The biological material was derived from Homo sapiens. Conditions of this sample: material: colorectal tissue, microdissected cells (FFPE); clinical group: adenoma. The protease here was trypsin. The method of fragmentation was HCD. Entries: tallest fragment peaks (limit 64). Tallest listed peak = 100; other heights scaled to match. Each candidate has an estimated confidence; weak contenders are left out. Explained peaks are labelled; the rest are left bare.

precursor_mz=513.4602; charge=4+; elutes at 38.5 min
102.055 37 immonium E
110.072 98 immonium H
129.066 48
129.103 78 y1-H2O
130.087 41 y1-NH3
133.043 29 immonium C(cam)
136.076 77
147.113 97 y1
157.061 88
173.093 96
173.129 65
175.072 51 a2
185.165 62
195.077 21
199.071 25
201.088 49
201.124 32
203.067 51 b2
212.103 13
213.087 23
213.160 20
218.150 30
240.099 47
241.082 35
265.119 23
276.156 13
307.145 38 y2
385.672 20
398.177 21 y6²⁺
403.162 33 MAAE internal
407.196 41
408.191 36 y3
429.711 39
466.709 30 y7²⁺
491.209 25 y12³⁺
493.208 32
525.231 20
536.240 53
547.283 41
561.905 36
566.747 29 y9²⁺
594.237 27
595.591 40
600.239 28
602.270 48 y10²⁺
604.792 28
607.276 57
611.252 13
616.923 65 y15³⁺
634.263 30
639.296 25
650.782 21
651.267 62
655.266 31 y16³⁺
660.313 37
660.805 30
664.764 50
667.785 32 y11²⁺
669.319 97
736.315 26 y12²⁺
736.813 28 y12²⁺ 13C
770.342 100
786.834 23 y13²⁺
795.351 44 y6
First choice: SDM[+15.9949]ETHMAAEHC[+57.0215]QVTC[+57.0215]K, 0.95
PTMs: oxidation on M3, carbamidomethylation on C12 and carbamidomethylation on C16
Calculated mass: 2049.8013 Da
Precursor error: +5.1 ppm
Matched intensity: 37%
Backbone bonds with an ion: 12 of 16
Protein's organism: Homo sapiens
Observed mass: 2049.812 Da
Order taken from the database: M3-E4, A9-E10, C12-V14
Apparently also in the isolation window: EQYAEMEK [z=2] - y2 = 276.156; y3 = 407.196; y4 = 536.240; y5 = 607.276; y6 = 770.342